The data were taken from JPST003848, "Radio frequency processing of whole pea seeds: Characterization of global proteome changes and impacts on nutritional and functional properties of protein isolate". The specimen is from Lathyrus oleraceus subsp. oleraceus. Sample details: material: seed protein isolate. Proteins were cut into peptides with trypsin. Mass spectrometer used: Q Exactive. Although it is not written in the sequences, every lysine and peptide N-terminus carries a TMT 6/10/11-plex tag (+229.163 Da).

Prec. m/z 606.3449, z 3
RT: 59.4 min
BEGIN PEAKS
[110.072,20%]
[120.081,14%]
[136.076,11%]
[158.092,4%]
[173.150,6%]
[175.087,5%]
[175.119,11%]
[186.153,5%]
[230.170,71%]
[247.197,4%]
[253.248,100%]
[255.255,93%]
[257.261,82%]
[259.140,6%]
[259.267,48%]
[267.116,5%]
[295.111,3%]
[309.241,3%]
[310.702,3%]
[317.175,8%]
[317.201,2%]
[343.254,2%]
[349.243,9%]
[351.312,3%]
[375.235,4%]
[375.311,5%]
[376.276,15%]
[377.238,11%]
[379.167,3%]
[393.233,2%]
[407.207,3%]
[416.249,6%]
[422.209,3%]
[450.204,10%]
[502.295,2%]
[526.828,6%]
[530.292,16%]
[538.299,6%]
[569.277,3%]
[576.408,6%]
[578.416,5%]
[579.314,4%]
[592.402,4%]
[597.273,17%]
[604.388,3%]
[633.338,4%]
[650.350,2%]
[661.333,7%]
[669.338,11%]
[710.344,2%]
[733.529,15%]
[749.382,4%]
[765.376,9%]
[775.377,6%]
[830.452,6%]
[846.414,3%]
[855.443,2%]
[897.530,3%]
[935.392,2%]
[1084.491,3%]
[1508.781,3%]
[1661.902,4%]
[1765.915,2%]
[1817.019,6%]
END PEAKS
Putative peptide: FW(ox)ADFGDKK (40%)
Precursor neutral mass: 1816.013 Da
Peak labels:
BEGIN PEAKS
[110.072,20%] unassigned
[120.081,14%] imm F
[136.076,11%] unassigned
[158.092,4%] unassigned
[173.150,6%] unassigned
[175.087,5%] unassigned
[175.119,11%] unassigned
[186.153,5%] unassigned
[230.170,71%] whole tag
[247.197,4%] unassigned
[253.248,100%] unassigned
[255.255,93%] unassigned
[257.261,82%] unassigned
[259.140,6%] unassigned
[259.267,48%] unassigned
[267.116,5%] unassigned
[295.111,3%] unassigned
[309.241,3%] unassigned
[310.702,3%] unassigned
[317.175,8%] unassigned
[317.201,2%] unassigned
[343.254,2%] unassigned
[349.243,9%] a1
[351.312,3%] unassigned
[375.235,4%] unassigned
[375.311,5%] unassigned
[376.276,15%] y1
[377.238,11%] b1
[379.167,3%] unassigned
[393.233,2%] unassigned
[407.207,3%] unassigned
[416.249,6%] unassigned
[422.209,3%] unassigned
[450.204,10%] unassigned
[502.295,2%] unassigned
[526.828,6%] y5 2+
[530.292,16%] unassigned
[538.299,6%] unassigned
[569.277,3%] unassigned
[576.408,6%] unassigned
[578.416,5%] unassigned
[579.314,4%] b2
[592.402,4%] unassigned
[597.273,17%] unassigned
[604.388,3%] unassigned
[633.338,4%] unassigned
[650.350,2%] b3
[661.333,7%] unassigned
[669.338,11%] unassigned
[710.344,2%] unassigned
[733.529,15%] y2
[749.382,4%] unassigned
[765.376,9%] b4
[775.377,6%] unassigned
[830.452,6%] unassigned
[846.414,3%] unassigned
[855.443,2%] unassigned
[897.530,3%] unassigned
[935.392,2%] unassigned
[1084.491,3%] b7
[1508.781,3%] unassigned
[1661.902,4%] unassigned
[1765.915,2%] unassigned
[1817.019,6%] precursor
END PEAKS